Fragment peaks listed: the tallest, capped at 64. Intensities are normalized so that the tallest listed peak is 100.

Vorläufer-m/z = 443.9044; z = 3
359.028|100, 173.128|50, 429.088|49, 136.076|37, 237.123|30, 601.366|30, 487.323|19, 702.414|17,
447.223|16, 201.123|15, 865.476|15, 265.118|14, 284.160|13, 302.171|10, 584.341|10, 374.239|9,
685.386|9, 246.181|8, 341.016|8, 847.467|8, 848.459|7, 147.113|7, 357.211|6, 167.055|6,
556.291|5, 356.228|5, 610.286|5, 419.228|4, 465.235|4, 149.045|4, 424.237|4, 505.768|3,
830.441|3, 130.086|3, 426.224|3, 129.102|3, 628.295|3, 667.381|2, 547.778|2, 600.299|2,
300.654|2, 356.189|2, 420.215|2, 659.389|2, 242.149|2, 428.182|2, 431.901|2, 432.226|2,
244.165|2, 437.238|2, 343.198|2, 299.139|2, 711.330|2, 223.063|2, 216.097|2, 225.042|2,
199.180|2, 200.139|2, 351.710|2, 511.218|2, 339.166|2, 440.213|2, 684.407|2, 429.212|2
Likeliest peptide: SLTYYTNLQVK
Est. probability: 99%
Alternatives: n/a
Molecular formula: C61H96N14O19; Calculated monoisotopic mass: 1328.6976 Da; Matched intensity: 63%; Species: Homo sapiens; Residues the ladder does not order: S1-L2
Ions assigned: 147.113 y1 +K; 246.181 y2 +V; 374.239 y3 +Q; 487.323 y4 +L; 244.165 y4^2; 601.366 y5 +N; 702.414 y6 +T; 351.710 y6^2; 865.476 y7 +Y; 201.123 b2 +SL; 302.171 b3 +T; 465.235 b4 +Y; 628.295 b5 +Y; 129.102 y1-H2O; 130.086 y1-NH3; 356.228 y3-H2O; 357.211 y3-NH3; 584.341 y5-NH3; 684.407 y6-H2O; 685.386 y6-NH3; 343.198 y6-NH3^2; 847.467 y7-H2O; 424.237 y7-H2O^2; 505.768 y8-H2O^2; 556.291 y9-H2O^2; 284.160 b3-H2O; 447.223 b4-H2O; 610.286 b5-H2O; 711.330 b6-H2O; 173.128 a2; 437.238 a4; 600.299 a5; 216.097 internal TN; 237.123 internal TY-CO; 242.149 internal LQ; 265.118 internal TY; 428.182 internal TYY; 136.076 Imm-Y

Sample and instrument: Sample organism: Homo sapiens. Peptides were generated by digestion with trypsin. Frag. method: HCD.